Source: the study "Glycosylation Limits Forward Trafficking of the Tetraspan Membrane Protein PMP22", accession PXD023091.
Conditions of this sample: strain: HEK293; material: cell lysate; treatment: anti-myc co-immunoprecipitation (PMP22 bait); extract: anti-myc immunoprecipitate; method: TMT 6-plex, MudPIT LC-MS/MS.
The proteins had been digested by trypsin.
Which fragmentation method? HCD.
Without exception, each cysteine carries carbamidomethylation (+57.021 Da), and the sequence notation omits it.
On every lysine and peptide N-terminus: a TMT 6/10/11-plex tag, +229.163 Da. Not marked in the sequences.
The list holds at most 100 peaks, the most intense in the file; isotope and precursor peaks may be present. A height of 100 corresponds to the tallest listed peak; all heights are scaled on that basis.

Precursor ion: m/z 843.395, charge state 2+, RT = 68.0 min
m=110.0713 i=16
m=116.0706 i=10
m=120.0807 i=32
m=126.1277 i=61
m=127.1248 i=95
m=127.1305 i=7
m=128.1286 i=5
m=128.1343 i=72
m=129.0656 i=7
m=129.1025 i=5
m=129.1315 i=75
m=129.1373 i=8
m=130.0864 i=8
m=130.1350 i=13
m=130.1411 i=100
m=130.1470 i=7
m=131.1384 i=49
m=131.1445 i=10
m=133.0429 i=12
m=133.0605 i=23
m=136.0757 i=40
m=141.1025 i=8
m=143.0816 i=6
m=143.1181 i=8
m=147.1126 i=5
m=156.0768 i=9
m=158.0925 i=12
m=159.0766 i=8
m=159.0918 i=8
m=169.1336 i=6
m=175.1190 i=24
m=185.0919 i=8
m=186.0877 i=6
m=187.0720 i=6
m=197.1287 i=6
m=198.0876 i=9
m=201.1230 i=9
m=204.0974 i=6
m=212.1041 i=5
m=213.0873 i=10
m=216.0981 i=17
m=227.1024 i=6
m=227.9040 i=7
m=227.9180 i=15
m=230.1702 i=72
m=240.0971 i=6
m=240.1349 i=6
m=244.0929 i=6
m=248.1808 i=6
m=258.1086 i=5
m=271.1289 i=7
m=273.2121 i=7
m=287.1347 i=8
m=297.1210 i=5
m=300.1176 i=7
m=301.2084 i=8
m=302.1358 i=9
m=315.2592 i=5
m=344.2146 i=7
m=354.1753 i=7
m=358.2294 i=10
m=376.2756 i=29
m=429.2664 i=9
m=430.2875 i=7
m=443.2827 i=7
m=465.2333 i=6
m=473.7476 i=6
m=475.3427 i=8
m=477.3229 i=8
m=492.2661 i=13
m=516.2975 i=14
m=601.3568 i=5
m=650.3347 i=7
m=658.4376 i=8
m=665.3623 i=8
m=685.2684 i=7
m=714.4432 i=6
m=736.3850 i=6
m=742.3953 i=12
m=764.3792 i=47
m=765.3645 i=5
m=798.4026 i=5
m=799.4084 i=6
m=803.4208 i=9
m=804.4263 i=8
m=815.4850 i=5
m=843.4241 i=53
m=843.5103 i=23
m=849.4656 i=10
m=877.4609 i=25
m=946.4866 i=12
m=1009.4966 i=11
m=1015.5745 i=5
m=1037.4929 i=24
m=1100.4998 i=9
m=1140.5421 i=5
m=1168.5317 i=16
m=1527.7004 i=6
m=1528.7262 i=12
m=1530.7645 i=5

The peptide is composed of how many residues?
14 amino acid residues.

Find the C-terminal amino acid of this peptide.
Asparagine [N].

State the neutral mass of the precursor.
1684.775 Da, where the mass equals 2 times (m/z − 1.00728).

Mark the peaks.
[(120.0807, "F immonium"), (126.1277, "reporter"), (127.1248, "reporter"), (127.1305, "reporter"), (128.1286, "reporter"), (128.1343, "reporter"), (129.1315, "reporter"), (129.1373, "reporter"), (130.1350, "reporter"), (130.1411, "reporter"), (130.1470, "reporter"), (131.1384, "reporter"), (131.1445, "reporter"), (133.0429, "C(cam) immonium"), (133.0605, "y1"), (186.0877, "y2-H2O"), (187.0720, "y2-NH3"), (198.0876, "internal-TGG-H2O"), (204.0974, "y2"), (216.0981, "internal-TGG"), (230.1702, "intact tag"), (244.0929, "y3-NH3"), (287.1347, "internal-TGGA"), (492.2661, "b2"), (650.3347, "b4"), (736.3850, "a5"), (764.3792, "b5"), (849.4656, "a6"), (877.4609, "b6"), (1009.4966, "a7"), (1037.4929, "b7"), (1140.5421, "a8"), (1168.5317, "b8")]

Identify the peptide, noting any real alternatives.
FDTGNLCMVTGGAN [99%]

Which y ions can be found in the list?
y1 and y2.

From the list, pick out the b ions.
b2, b4, b5, b6, b7 and b8.

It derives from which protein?
Small ribosomal subunit protein eS4, X isoform (RPS4X, P62701), residues 175 to 188.

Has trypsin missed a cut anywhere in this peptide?
No, none.